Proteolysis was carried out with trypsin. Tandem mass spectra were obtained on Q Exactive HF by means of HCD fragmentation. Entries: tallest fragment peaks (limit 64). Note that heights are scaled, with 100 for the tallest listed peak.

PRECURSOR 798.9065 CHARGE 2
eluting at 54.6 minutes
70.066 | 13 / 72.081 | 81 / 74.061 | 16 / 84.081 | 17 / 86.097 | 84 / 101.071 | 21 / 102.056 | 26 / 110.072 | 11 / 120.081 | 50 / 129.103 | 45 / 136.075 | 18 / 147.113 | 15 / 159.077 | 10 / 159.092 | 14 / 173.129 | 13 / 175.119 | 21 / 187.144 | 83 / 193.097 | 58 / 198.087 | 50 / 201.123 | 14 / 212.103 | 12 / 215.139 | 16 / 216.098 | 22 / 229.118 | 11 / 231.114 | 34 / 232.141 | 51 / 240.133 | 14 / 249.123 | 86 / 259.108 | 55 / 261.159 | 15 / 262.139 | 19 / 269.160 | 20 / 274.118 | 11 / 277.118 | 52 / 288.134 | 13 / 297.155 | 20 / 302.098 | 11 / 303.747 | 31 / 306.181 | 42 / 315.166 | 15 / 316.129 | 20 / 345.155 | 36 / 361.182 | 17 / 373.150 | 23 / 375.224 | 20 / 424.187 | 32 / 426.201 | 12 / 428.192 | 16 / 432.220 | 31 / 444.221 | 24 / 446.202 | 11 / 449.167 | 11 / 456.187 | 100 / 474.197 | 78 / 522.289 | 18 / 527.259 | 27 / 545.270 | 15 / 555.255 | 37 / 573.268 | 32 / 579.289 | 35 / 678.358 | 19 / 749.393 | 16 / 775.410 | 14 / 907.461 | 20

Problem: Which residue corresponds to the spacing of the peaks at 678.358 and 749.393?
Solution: Gap 71.035: alanine (A), residue mass 71.037.

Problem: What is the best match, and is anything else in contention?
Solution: EFGGTVVGTAVFAEGR [confident]

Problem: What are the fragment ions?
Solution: 249.12 is a2 | 72.08 is immonium V | 474.20 is b5-H2O | 259.11 is b2-H2O | 277.12 is b2 | 232.14 is y2 | 120.08 is immonium F | 198.09 is internal GGT-H2O | 579.29 is y5 | 573.27 is b6-H2O | 432.22 is y4 | 102.06 is a1 | 373.15 is b4-H2O | 216.10 is internal GGT | 175.12 is y1 | 907.46 is y9 | 316.13 is b3-H2O | 678.36 is y6 | 361.18 is y3 | 74.06 is immonium T | 749.39 is y7 | 315.17 is internal GGTV

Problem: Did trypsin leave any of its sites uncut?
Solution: Missed sites: 0.

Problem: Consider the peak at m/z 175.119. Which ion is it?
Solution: Assignment for m/z 175.119: y1, i.e. the last residue (R), charge 1+.

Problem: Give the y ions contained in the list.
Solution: y1, y2, y3, y4, y5, y6, y7 and y9.

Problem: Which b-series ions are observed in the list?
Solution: b2.